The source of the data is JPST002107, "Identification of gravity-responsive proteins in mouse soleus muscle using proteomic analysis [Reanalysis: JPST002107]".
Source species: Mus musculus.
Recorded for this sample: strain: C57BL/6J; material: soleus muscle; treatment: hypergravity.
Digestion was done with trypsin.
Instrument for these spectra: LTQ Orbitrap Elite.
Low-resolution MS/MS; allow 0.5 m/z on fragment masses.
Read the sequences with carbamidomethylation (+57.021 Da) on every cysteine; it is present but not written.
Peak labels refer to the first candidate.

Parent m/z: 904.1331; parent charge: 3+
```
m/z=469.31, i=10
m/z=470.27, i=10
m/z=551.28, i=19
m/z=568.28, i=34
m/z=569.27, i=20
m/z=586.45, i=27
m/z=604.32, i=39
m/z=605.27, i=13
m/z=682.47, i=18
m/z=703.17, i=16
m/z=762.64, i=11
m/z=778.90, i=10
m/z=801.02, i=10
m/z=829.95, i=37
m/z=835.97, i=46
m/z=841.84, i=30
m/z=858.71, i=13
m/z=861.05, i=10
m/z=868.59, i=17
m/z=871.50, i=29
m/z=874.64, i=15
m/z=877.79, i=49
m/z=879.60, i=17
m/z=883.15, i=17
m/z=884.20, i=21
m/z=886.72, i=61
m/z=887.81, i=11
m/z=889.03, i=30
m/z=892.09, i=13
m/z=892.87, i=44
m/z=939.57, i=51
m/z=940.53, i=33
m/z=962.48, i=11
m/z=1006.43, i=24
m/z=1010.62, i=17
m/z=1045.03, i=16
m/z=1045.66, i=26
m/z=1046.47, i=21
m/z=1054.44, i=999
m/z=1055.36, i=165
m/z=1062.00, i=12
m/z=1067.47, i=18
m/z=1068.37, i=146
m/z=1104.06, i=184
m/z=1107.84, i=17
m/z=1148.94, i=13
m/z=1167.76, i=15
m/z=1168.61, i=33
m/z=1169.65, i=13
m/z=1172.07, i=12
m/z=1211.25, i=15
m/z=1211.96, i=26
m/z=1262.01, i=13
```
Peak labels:
y8 939.57
y11 1168.61
y20(2+) 1054.44
y21(2+) 1104.06
b6 604.32
b18(2+) 886.72
y5-NH3 568.28
y17-H2O(2+) 889.03
b6-H2O 586.45
b6 M+1 605.27
y8 M+1 940.53
y11 M+1 1169.65
Candidate: TSTSQVPSQGTLNLKGTAPCPPDVVR
Probability: 90%
Other possibilities: none
Mods: only the fixed ones; Chemical formula: C114H192N34O40S; Matched intensity: 59%; Cleavages seen: 4 of 25; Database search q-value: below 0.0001; Protein match: Nascent polypeptide-associated complex subunit alpha, muscle-specific form (Naca, P70670); Protein positions: 179-204; Residues whose order the peaks leave open: T1-Q5, P7-K15, G16-A18, P19-R26